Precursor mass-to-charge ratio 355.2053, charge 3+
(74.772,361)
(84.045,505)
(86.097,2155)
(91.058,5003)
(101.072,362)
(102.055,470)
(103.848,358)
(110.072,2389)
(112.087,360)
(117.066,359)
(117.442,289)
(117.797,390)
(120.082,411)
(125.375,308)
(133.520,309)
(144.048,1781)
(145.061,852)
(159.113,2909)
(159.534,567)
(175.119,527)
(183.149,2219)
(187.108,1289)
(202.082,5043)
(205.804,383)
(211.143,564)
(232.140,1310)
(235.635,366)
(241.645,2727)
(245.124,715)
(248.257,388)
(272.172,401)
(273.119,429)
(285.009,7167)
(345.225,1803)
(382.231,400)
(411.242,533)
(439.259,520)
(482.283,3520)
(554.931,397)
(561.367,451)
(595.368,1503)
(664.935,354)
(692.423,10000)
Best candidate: VSGGAPLHLGR (prob. 0.99)
Mods: none | Chemical formula: C46H78N16O13 | Calculated mass: 1062.5934 Da | Protein match: G-protein coupled receptor 37-like 1 (GPR37L1, O60883) | Taxon: Homo sapiens | Neutral mass: 1062.594 Da | Stretches of unproven order: V1-S2
Peak assignments:
* 175.119 = y1
* 232.140 = y2
* 345.225 = y3
* 482.283 = y4
* 241.645 = y4++
* 595.368 = y5
* 692.423 = y6
* 382.231 = y7++
* 439.259 = y9++
* 187.108 = b2
* 159.113 = a2
* 117.066 = SG-CO internal
* 145.061 = SG internal
* 183.149 = PL-CO internal
* 202.082 = SGG internal
* 211.143 = PL internal
* 273.119 = SGGA internal
* 86.097 = imm. L/I
* 110.072 = imm. H
* 112.087 = imm. R-NH3

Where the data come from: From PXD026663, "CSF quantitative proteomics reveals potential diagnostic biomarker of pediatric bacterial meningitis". The material is from Homo sapiens. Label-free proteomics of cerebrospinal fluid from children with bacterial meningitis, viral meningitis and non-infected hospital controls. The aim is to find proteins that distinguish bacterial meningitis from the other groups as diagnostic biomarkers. Recorded for this sample: material: cerebrospinal fluid. The peptides come from proteins digested with trypsin. Instrument for these spectra: Q Exactive. Processing: isotope clusters collapsed and converted to charge 1; other peaks left as measured.